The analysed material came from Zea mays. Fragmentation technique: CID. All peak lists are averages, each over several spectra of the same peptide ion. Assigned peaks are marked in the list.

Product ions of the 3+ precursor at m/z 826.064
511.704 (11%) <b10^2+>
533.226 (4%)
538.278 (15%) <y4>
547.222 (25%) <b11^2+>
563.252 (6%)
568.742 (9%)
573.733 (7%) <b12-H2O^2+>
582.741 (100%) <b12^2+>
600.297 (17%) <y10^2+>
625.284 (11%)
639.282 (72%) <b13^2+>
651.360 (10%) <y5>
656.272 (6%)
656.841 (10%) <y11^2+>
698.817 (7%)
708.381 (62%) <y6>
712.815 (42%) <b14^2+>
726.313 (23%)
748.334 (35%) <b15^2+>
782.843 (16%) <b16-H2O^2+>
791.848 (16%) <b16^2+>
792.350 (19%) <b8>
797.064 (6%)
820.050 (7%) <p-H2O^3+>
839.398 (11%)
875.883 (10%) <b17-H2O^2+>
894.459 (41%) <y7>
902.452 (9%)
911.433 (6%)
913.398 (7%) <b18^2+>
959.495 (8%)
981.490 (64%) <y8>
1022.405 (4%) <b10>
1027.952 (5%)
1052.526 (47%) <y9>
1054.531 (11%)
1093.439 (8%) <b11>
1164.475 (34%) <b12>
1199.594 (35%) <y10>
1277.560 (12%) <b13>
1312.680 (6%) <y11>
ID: PGSLGHENDDAAIFASWGIDYLK (prob. 99%)
Chemical formula: C112H162N28O36
Explained intensity: 86%
Backbone bonds with an ion: 11 of 22
Stretches of unproven order: P1-N8, D20-K23